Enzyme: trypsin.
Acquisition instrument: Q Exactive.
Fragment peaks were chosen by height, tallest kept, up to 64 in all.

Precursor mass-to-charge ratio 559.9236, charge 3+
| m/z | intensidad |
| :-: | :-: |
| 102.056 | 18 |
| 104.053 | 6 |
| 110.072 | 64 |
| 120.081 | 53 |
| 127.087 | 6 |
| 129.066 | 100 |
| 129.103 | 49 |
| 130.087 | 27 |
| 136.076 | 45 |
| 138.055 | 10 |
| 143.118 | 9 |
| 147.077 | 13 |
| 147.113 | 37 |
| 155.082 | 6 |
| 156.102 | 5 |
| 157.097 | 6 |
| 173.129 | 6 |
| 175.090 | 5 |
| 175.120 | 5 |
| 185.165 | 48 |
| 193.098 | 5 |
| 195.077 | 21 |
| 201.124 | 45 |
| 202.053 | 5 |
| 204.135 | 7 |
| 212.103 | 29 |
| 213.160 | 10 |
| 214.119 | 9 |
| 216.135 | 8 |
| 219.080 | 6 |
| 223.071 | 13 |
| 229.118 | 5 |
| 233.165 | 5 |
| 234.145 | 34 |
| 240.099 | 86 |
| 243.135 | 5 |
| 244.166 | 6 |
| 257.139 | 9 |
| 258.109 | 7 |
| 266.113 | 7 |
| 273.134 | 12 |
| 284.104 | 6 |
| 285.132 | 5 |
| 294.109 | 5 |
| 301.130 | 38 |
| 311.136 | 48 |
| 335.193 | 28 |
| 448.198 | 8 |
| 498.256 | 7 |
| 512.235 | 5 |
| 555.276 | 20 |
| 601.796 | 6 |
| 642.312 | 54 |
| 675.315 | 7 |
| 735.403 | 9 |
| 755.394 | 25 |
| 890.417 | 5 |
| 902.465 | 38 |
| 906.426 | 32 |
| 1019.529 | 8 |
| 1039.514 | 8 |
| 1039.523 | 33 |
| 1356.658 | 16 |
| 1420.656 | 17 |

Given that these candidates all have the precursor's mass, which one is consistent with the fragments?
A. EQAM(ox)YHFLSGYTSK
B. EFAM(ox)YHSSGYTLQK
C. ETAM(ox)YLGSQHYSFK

A, namely EQAM(ox)YHFLSGYTSK. Number of matched b and y ions: 13 for A, 1 for B and 1 for C.

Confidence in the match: confident, 99%
Labelled peaks:
- 147.113: y1
- 234.145: y2
- 335.193: y3
- 498.256: y4
- 555.276: y5
- 642.312: y6
- 755.394: y7
- 902.465: y8
- 1039.523: y9
- 601.796: y10²⁺
- 675.315: y11²⁺
- 1420.656: y12
- 258.109: b2
- 129.103: y1-H2O
- 130.087: y1-NH3
- 216.135: y2-H2O
- 1356.658: y12-CH4SO
- 240.099: b2-H2O
- 311.136: b3-H2O
- 102.056: a1
- 173.129: internal LS-CO
- 201.124: internal LS
- 219.080: internal AM(ox)
- 273.134: internal YH-CO
- 301.130: internal YH
- 448.198: internal YHF
- 104.053: immonium M
- 110.072: immonium H
- 120.081: immonium F
- 136.076: immonium Y